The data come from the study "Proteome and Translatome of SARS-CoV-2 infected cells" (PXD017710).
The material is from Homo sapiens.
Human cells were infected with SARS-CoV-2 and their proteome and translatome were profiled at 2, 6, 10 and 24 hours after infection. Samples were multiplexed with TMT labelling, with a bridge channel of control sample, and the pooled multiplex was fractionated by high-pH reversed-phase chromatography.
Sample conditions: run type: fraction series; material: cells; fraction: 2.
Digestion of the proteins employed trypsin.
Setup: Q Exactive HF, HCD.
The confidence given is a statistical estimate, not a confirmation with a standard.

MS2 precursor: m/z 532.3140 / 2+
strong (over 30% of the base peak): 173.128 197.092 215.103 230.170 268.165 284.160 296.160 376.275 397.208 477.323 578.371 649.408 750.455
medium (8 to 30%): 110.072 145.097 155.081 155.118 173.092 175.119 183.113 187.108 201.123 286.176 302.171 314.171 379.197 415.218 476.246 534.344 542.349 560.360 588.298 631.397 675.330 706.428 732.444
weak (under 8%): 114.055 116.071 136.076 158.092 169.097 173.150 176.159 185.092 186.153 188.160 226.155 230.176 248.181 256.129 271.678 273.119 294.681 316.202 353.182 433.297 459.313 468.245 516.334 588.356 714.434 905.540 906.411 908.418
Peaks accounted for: y1 +K[+229.1629] 376.28, y2 +T 477.32, y3 +T 578.37, y4 +A 649.41, y5 +T 750.46, b1 +[+42.0106]-A 114.06, b2 +T 215.10, b3 +V 314.17, b4 +T 415.22, y2-H2O 459.31, y3-H2O 560.36, y4-H2O 631.40, y4-H2O++ 316.20, y5-H2O 732.44, b2-H2O 197.09, b3-H2O 296.16, b4-H2O 397.21, b5-H2O 468.25, a2 187.11, a3 286.18, int(TA-CO) 145.10, int(TA-H2O) 155.08, int(TA) 173.09, int(TV-CO) 173.13, int(TV-H2O) 183.11, int(TV) 201.12, int(TVT-H2O) 284.16, int(TVT) 302.17, intact tag 230.17
Candidate: [+42.0106]-ATVTATTK[+229.1629]
Certainty: 0.99
PTMs: acetylation on the N-terminus and a TMT 6/10/11-plex tag on K8
Elemental formula: C43[13C]4H83N10[15N]O16
Calculated mass: 1062.6124 Da
Precursor mass error: +1.0 ppm
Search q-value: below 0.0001
Protein match: RuvB-like 2 (RUVBL2, Q9Y230)
Residues: 2-9
Protein's organism: Homo sapiens
Measured neutral mass: 1062.613 Da